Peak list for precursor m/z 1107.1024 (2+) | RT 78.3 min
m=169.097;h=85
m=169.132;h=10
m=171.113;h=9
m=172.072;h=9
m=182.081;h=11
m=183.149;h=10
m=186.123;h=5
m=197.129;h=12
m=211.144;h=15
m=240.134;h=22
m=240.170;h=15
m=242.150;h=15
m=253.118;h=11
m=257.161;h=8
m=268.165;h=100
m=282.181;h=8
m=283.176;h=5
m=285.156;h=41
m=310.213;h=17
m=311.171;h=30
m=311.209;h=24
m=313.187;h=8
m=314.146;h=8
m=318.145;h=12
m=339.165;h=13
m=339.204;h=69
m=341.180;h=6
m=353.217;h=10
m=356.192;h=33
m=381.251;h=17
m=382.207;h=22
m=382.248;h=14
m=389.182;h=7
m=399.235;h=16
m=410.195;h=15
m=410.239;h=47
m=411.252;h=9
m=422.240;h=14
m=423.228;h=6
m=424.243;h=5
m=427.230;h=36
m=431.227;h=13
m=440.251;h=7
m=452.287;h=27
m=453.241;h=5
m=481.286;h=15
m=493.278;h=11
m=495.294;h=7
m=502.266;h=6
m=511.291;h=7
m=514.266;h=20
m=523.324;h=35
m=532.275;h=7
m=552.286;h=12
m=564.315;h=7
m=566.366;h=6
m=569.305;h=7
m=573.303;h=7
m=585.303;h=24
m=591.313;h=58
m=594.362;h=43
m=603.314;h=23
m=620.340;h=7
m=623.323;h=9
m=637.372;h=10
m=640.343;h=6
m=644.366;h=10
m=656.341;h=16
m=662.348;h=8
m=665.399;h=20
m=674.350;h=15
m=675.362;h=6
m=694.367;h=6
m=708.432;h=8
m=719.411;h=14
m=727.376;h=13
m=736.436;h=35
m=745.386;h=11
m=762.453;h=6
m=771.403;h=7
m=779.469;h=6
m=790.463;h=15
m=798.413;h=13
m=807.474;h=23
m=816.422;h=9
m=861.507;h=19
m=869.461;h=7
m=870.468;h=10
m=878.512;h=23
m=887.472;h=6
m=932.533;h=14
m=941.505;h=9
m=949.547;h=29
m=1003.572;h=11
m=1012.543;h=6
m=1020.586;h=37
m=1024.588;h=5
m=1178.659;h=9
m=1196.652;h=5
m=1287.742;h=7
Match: NGLAAPLVAAAAPVAYTAPAVAAY, probability 99%
Modified residues: none
Calculated monoisotopic mass: 2212.1892 Da
Matched intensity: 55%
Bonds covered: 16 of 23
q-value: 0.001
Labelled peaks: APV internal at 268.165 | AAPV internal at 339.204 | y6 at 591.313 | PAVAA internal at 410.239 | b3 at 285.156 | b12 at 1020.586 | b5 at 427.230 | b8 at 736.436 | PLVAAA internal at 523.324 | b4 at 356.192 | AAAP internal at 311.171 | b11 at 949.547 | PLVAA internal at 452.287 | b10 at 878.512 | PVAYTA internal at 603.314 | b9 at 807.474 | AAP internal at 240.134 | PLV internal at 310.213 | APLV internal at 381.251 | a5 at 399.235 | GLA internal at 242.150 | b8-NH3 at 719.411 | b4-NH3 at 339.165 | PVAY internal at 431.227 | y1 at 182.081 | y2 at 253.118 | y8-H2O at 745.386 | b7 at 637.372 | LAAP internal at 353.217 | b2 at 172.072 | a3 at 257.161 | APL internal at 282.181 | y7 at 662.348 | GLAA internal at 313.187 | PVAYT internal at 532.275 | b15 at 1287.742 | b7-NH3 at 620.340 | TAPA internal at 341.180 | y4 at 423.228

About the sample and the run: The sample was prepared from Hermetia illucens. The sample: material: whole larvae; time: fifth-instar larvae, 24 h after challenge; treatment: untreated control; extract: 8 M urea lysate, ultrafiltration filtrate (peptides). Take into account that no protease digestion was applied to these peptides. Measured on Q Exactive HF-X (HCD).